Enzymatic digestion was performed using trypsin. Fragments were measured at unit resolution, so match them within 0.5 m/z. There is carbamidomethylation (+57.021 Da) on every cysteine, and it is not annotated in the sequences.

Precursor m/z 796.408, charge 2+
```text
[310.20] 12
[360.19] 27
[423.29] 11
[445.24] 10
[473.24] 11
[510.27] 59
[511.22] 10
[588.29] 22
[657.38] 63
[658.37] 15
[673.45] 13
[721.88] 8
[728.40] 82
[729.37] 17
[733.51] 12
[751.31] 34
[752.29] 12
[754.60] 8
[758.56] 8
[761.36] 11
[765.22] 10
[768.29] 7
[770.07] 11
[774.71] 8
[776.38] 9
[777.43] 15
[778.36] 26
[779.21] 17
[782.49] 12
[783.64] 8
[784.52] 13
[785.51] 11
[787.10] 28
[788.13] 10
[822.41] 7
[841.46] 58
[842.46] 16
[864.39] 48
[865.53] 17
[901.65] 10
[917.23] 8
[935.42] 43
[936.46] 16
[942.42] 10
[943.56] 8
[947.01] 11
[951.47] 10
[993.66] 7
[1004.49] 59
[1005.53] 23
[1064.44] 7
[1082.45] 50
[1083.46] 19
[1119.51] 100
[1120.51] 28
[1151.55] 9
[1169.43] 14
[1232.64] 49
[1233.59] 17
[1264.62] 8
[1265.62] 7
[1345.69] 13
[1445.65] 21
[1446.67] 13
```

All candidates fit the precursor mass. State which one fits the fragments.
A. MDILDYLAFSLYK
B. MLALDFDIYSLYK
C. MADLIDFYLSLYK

A
Ion matches (b and y): 20 for A, 8 for B and 6 for C.

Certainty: very strong, 99%
Peak identities:
310.20	y2
360.19	b3
423.29	y3
445.24	a4
473.24	b4
510.27	y4
511.22	y4 M+1
588.29	b5
657.38	y5
658.37	y5 M+1
673.45	y11^2+
721.88	y12-H2O^2+
728.40	y6
729.37	y6 M+1
751.31	b6
752.29	b6 M+1
841.46	y7
842.46	y7 M+1
864.39	b7
865.53	b7 M+1
935.42	b8
936.46	b8 M+1
1004.49	y8
1005.53	y8 M+1
1064.44	b9-H2O
1082.45	b9
1083.46	b9 M+1
1119.51	y9
1120.51	y9 M+1
1151.55	b10-H2O
1169.43	b10
1232.64	y10
1233.59	y10 M+1
1264.62	b11-H2O
1345.69	y11
1445.65	b12
1446.67	b12 M+1